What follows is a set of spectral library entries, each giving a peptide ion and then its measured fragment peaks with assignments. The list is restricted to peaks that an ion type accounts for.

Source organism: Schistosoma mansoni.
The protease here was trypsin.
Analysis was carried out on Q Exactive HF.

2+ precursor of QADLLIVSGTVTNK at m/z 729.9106
  101.071 : 14 = a1
  129.102 : 39 = y1-H2O
  130.086 : 5 = y1-NH3
  147.112 : 20 = y1
  172.108 : 9 = a2
  182.092 : 5 = b2-H2O
  183.076 : 6 = b2-NH3
  199.180 : 50 = int(LL-CO)
  200.103 : 13 = b2
  201.123 : 8 = int(TV)
  227.175 : 11 = int(LL)
  229.118 : 4 = int(DL)
  244.128 : 5 = y2-NH3
  261.155 : 26 = y2
  297.120 : 24 = b3-H2O
  298.103 : 24 = b3-NH3
  300.155 : 15 = int(ADL)
  315.129 : 35 = b3
  342.201 : 6 = int(DLL)
  345.176 : 6 = y3-NH3
  362.202 : 41 = y3
  400.216 : 5 = a4
  410.204 : 23 = b4-H2O
  411.186 : 50 = b4-NH3
  413.239 : 6 = int(ADLL)
  428.214 : 20 = b4
  461.271 : 19 = y4
  523.287 : 12 = b5-H2O
  524.271 : 30 = b5-NH3
  541.298 : 17 = b5
  619.341 : 19 = y6
  636.369 : 15 = b6-H2O
  706.373 : 83 = y7
  805.439 : 100 = y8
  918.522 : 90 = y9
  1031.609 : 26 = y10
  1259.714 : 25 = y12
Confidence in the match: 99%